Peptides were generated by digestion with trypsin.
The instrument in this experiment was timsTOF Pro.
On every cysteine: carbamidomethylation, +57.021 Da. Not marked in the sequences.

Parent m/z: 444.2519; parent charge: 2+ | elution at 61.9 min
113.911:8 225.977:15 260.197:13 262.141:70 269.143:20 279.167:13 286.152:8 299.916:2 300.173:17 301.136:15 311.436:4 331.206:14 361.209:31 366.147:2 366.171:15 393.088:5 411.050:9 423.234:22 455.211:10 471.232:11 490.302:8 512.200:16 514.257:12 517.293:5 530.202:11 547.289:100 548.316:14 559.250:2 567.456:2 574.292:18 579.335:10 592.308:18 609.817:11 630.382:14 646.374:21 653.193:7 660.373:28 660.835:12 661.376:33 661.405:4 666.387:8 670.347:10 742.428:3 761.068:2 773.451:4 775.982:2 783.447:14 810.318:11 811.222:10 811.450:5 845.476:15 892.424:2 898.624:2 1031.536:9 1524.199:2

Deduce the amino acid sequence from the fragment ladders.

The precursor at m/z 444.2519, charge 2+, has a neutral mass of 886.489 Da.

We read the y series from the C-terminus, starting from water plus a proton (19.018):
y2 262.141: +243.123 = a mass that would fit D + K, or R + S
y3 361.209: +99.068 = V
y4 547.289: +186.080 = W
y5 660.373: +113.084 = L/I
y6 773.451: +113.078 = L/I
Step from the last y ion to MH+: 114.05 = N

Result: NLLWV[243.123 Da], incomplete where a mass is shown. Read L as L or I.

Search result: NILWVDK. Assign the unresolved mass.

243.123 = DK (calculated 243.122)
The whole peptide comes to 886.491 Da, against 886.489 measured.

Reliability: 0.99
Assignments: 262.141 is y2 | 361.209 is y3 | 547.289 is y4 | 660.373 is y5 | 773.451 is y6